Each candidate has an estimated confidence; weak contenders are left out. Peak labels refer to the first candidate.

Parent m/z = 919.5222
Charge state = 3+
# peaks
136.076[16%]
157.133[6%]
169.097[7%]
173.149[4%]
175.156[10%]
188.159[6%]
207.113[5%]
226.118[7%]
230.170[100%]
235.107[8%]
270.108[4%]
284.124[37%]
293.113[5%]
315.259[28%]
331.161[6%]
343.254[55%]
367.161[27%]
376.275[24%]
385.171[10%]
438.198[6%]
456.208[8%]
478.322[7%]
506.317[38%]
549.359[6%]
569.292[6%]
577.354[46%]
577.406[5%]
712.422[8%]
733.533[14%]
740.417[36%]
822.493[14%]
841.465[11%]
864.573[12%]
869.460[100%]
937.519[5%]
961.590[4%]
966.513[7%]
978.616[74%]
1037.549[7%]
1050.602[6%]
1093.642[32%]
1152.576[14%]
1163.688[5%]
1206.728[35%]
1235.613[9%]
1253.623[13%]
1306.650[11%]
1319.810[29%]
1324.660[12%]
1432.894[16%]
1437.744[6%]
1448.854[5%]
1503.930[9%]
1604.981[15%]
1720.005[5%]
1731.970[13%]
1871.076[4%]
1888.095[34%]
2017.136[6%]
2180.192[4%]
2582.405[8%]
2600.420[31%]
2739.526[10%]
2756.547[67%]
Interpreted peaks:
ion	m/z
y1	376.275
y2	733.533
y3	864.573
y4	978.616
y5	1093.642
y6	1206.728
y7	1319.810
y8	1432.894
y9	1503.930
y10	1604.981
y11	1720.005
y13	1888.095
y14	2017.136
y15	2180.192
b1	343.254
b2	506.317
b3	577.354
b4	740.417
b5	869.460
b6	966.513
b7	1037.549
b8	1152.576
b9	1253.623
b10	1324.660
b11	1437.744
y4-17	961.590
y13-17	1871.076
b9-18	1235.613
b10-18	1306.650
a1	315.259
a2	478.322
a3	549.359
a4	712.422
a5	841.465
p	2756.547
internal PA	169.097
internal YA-28	207.113
internal YA	235.107
internal PAD	284.124
internal YE	293.113
internal PADT	385.171
internal PADTA	456.208
internal PADTAL	569.292
imm Y	136.076
tag ion	230.170
Leading candidate: (tmt)-LYAYEPADTALLLDNMK(tmt)K(tmt) (confidence 99%)
PTMs: a TMT 6/10/11-plex tag on the N-terminus, a TMT 6/10/11-plex tag on K17 and a TMT 6/10/11-plex tag on K18
Theoretical neutral mass: 2755.5439 Da
Intensity explained: 85%
Protein: Anterior gradient protein 2 homolog (AGR2, O95994)
Location: 149-166
Observed mass: 2755.545 Da

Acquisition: The sample was taken from Homo sapiens. The sample: material: esophageal biopsy; multiplexed: Barrett's esophagus, paired adjacent normal and non-Barrett's control biopsies. Digested with trypsin. For these measurements the instrument was Q Exactive HF-X. Charge deconvolution was applied to those fragments whose charge was readable.